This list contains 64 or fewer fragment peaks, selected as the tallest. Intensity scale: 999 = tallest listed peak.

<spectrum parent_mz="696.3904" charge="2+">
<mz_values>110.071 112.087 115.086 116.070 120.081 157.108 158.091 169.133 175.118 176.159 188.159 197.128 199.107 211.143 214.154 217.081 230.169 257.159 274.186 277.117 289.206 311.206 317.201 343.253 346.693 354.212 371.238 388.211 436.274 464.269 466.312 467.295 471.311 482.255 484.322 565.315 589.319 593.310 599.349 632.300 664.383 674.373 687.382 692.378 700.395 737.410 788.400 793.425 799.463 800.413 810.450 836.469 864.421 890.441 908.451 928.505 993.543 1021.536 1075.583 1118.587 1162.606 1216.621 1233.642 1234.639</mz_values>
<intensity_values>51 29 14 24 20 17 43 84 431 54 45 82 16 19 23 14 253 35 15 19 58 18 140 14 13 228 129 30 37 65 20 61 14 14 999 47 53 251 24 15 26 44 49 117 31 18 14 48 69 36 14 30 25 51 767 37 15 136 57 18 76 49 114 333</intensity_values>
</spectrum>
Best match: [TMT6plex]-SFEVTDLPVR
How sure: confident, 99%
Other possibilities: n/a
Modified residues: a TMT 6/10/11-plex tag on the N-terminus | Theoretical neutral mass: 1390.7659 Da | Precursor error: +0.2 ppm | Cleavages seen: 9 of 9 | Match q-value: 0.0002 | Organism: Nematostella vectensis | Order not fixed by the main ion series: none
Peak assignments: 484.322 = y4+ | 908.451 = b6+ | 175.118 = y1+ | 230.169 = intact tag | 593.310 = b3+ | 354.212 = y3-NH3+ | 317.201 = b1+ | 1021.536 = b7+ | 371.238 = y3+ | 692.378 = b4+ | 169.133 = PV-CO internal | 197.128 = PV internal | 799.463 = y7+ | 464.269 = b2+ | 467.295 = y4-NH3+ | 289.206 = a1+ | 1075.583 = y9+ | 890.441 = b6-H2O+ | 687.382 = precursor-H2O++ | 793.425 = b5+ | 565.315 = a3+ | 674.373 = b4-H2O+ | 158.091 = y1-NH3+ | 928.505 = y8+ | 436.274 = a2+ | 257.159 = y2-NH3+ | 700.395 = y6+ | 112.087 = immonium R-NH3 | 664.383 = a4+ | 599.349 = y5+ | 466.312 = y4-H2O+ | 120.081 = immonium F | 211.143 = LP internal | 277.117 = FE internal | 1118.587 = b8+ | 157.108 = y1-H2O+ | 274.186 = y2+ | 993.543 = a7+ | 217.081 = TD internal

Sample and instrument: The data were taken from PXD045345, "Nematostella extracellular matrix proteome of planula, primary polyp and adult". The biological material was derived from Nematostella vectensis. Recorded for this sample: material: decellularized mesoglea (extracellular matrix). The digesting enzyme was trypsin. The measurements were made on Q Exactive.